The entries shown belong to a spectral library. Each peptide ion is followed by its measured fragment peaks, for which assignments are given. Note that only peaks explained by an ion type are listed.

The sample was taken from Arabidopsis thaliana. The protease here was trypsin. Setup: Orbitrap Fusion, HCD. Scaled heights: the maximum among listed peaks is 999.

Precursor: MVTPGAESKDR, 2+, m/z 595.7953
<peaks>
960.463/357 y9+
859.434/999 y8+
842.373/34 y8-NH3+
762.371/266 y7+
705.358/65 y6+
686.320/21 b7+
505.266/86 y4+
480.732/443 y9++
430.214/838 y8++
381.682/58 y7++
332.170/208 b3+
201.088/74 internal AE
</peaks>
Match confidence: confident